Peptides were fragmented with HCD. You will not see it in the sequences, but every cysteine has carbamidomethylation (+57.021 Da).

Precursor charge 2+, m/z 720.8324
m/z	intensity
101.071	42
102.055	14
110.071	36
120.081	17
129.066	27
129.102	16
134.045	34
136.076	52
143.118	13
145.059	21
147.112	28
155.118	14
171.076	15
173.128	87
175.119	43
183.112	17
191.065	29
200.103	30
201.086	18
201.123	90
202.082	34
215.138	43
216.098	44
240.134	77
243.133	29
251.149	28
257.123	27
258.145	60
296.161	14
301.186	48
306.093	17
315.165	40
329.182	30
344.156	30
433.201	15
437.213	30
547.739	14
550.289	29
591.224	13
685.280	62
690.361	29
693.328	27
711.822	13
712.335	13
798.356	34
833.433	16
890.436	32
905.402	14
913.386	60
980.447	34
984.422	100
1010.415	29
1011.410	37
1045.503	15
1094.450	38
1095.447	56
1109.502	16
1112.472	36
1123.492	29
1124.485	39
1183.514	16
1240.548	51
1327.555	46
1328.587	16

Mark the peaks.
101.071: Q immonium
102.055: E immonium
110.071: H immonium
129.066: internal GA
134.045: y1
145.059: internal SG
173.128: a2
183.112: b2-H2O
191.065: y2
200.103: internal AQ
201.123: b2
215.138: internal IE-CO
216.098: internal SGA
240.134: b3-H2O
243.133: internal IE
251.149: internal LH
257.123: internal GAQ
258.145: b3
301.186: a4
306.093: y3
329.182: b4
344.156: internal SGAQ
437.213: internal ADLH
547.739: y10-H2O++
685.280: y6
711.822: p-H2O++
798.356: y7
913.386: y8
984.422: y9
1095.447: y10-NH3
1112.472: y10
1183.514: y11
1240.548: y12
1327.555: y13

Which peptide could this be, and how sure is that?
LSGAQADLHIEDGD
Est. probability: 99%

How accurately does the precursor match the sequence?
m/z calculated: 720.8337. Resulting error: -1.8 ppm.

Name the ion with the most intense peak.
The ion observed at m/z 984.422 is y9. It represents the last 9 residues (ADLHIEDGD), charge 1+.

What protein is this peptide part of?
Persulfide dioxygenase ETHE1, mitochondrial (ETHE1, O95571), residues 105 to 118.